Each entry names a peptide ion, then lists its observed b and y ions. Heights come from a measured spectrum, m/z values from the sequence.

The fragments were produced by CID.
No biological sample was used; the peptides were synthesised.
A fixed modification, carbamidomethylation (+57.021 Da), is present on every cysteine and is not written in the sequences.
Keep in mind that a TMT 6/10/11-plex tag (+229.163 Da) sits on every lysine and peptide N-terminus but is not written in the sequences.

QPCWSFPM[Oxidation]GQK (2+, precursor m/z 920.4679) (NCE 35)
358.2288; 4 b1+
376.2757; 2 y1+
741.8572; 4 y10++
801.3915; 1 b4+
805.4440; 3 y5+
888.4235; 100 b5+
1035.4919; 2 b6+
1039.5444; 1 y7+
1482.7072; 3 y10+

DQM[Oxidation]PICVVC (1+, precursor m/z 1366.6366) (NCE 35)
473.2557; 16 b2+
620.2911; 22 b3+
717.3439; 1 b4+
747.3528; 4 y6+
830.4280; 24 b5+
990.4586; 25 b6+
1022.4468; 4 y8+
1089.5270; 54 b7+
1188.5955; 100 b8+

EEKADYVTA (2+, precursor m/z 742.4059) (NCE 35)
359.2128; 2 b1+
458.7788; 2 b4++
488.2554; 3 b2+
516.2923; 100 b5++
597.8240; 39 b6++
647.3582; 58 b7++
697.8820; 21 b8++
996.5563; 3 y7+
1031.5774; 2 b5+
1125.5989; 2 y8+
1194.6406; 2 b6+
1293.7091; 1 b7+

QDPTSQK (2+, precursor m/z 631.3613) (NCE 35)
358.2288; 7 b1+
376.2757; 9 y1+
473.2557; 94 b2+
504.3343; 3 y2+
570.3085; 2 b3+
591.3663; 8 y3+
671.3562; 2 b4+
692.4140; 2 y4+
789.4668; 100 y5+
886.4468; 3 b6+
904.4937; 10 y6+

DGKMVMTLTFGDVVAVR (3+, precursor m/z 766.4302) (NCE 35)
274.1874; 2 y2+
345.2245; 10 y3+
380.2419; 5 b3++
402.2186; 2 b2+
431.7427; 9 y8++
444.2929; 6 y4+
445.7621; 21 b4++
482.2665; 1 y9++
495.2964; 35 b5++
538.8086; 3 y10++
543.3613; 56 y5+
560.8166; 35 b6++
589.3324; 12 y11++
611.3405; 52 b7++
654.8527; 5 y12++
658.3882; 10 y6+
667.8824; 47 b8++
704.3868; 7 y13++
715.4097; 28 y7+
718.4063; 42 b9++
759.4765; 3 b3+
769.9071; 2 y14++
791.9405; 8 b10++
820.4512; 11 b11++
862.4781; 30 y8+
877.9647; 100 b12++
890.5170; 7 b4+
927.4989; 26 b13++
948.5361; 3 y15++
963.5258; 35 y9+
977.0331; 47 b14++
989.5854; 5 b5+
1012.5517; 15 b15++
1062.0859; 19 b16++
1076.6099; 13 y10+
1120.6259; 3 b6+
1177.6576; 14 y11+
1221.6736; 2 b7+
1308.6980; 11 y12+
1407.7665; 3 y13+
1435.8053; 1 b9+